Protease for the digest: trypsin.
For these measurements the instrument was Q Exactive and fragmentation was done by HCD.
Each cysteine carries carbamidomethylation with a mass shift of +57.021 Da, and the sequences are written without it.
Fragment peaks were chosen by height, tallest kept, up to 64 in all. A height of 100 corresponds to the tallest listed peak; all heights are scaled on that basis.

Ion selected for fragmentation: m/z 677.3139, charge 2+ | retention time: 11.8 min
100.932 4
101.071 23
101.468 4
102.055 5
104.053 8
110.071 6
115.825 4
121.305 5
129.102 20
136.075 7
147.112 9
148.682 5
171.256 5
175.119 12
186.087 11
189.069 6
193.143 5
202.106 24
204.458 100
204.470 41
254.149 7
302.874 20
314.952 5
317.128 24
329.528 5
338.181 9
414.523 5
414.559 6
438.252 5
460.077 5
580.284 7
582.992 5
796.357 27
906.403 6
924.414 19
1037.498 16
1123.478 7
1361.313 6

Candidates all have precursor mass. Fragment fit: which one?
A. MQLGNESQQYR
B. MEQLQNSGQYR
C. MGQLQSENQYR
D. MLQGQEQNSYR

Candidate C.

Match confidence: 99%
Peaks accounted for: 101.07 immonium Q, 102.06 immonium E, 104.05 immonium M, 136.08 immonium Y, 175.12 y1, 189.07 b2, 317.13 b3, 338.18 y2, 580.28 y4, 796.36 y6, 906.40 y7-H2O, 924.41 y7, 1037.50 y8